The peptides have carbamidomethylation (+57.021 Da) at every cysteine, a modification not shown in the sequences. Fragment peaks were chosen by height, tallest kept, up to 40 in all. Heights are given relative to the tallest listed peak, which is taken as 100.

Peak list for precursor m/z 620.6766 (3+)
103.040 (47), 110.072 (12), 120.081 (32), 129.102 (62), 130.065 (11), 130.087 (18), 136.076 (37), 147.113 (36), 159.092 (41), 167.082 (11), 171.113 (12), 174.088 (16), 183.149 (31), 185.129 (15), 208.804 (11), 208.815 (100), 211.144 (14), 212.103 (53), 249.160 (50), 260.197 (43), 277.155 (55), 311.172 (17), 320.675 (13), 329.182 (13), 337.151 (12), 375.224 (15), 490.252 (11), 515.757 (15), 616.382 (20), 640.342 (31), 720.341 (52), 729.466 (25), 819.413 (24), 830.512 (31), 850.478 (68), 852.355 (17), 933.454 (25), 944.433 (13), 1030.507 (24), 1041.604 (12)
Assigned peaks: immonium F = 120.081, y1-H2O = 129.102, y1-NH3 = 130.087, y1 = 147.113, y2 = 260.197, internal-PNV = 311.172, internal-GGLT = 329.182, y3 = 375.224, y4 = 490.252, y9++ = 515.757, b6 = 616.382, y6 = 720.341, b7 = 729.466, y7 = 819.413, b8 = 830.512, y8 = 933.454, y9 = 1030.507, b10 = 1041.604
Rank 1: KLFIGGLTPNVTEDDLK (99%)
Mods: none
Chemical formula: C84H138N20O27
Monoisotopic mass: 1859.0040 Da
Error: +2.1 ppm
Matched intensity: 41%
Stretches of unproven order: K1-G6, T12-E13

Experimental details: The specimen is from Macrostomum lignano. The sample: strain: DV1; material: tail tissue; extract: deglycosylated. Digest: trypsin. The measurements used Q Exactive as the mass spectrometer and HCD for fragmentation.